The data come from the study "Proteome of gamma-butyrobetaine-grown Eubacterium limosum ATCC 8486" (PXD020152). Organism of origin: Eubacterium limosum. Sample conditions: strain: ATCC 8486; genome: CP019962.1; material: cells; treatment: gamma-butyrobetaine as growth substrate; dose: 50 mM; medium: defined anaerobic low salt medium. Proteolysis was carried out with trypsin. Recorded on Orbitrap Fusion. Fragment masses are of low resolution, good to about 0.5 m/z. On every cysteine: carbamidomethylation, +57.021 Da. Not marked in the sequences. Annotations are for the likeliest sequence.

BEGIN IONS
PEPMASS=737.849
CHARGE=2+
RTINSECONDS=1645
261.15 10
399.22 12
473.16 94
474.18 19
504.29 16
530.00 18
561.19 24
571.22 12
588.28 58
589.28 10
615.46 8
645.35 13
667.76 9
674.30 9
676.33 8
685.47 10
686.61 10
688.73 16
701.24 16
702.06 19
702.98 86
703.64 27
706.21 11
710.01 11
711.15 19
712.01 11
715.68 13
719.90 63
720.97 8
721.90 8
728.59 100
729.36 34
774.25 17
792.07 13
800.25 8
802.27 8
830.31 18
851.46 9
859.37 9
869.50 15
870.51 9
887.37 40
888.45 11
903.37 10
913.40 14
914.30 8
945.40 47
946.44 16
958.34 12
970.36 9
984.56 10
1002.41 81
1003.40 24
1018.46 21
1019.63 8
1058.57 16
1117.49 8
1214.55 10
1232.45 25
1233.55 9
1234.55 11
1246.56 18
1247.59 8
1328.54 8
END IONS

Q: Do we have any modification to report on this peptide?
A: No, none to report.

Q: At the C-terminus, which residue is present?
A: The residue is lysine (K).

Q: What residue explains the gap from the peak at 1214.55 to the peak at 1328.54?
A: The distance between the peaks is 113.99, which fits the residue mass of asparagine (N), 114.04.

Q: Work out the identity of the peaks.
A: [(728.59, "prec-H2O^2+"), (473.16, "y4"), (1002.41, "b9"), (588.28, "y5"), (945.40, "y8"), (887.37, "b8"), (1003.40, "b9 13C"), (474.18, "y4 13C"), (1246.56, "y11"), (830.31, "y7"), (774.25, "b7"), (946.44, "y8 13C"), (701.24, "y6"), (1058.57, "y9"), (645.35, "b6"), (399.22, "b4-H2O"), (571.22, "y5-NH3 or y10-H2O^2+"), (888.45, "b8 13C"), (589.28, "y5 13C"), (1214.55, "b11"), (261.15, "y2"), (859.37, "a8"), (1247.59, "y11 13C"), (1328.54, "b12")]

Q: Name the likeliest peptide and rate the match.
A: IDSTLDEIDPDNK, secure, 99%

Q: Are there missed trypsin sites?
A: Missed sites: 0.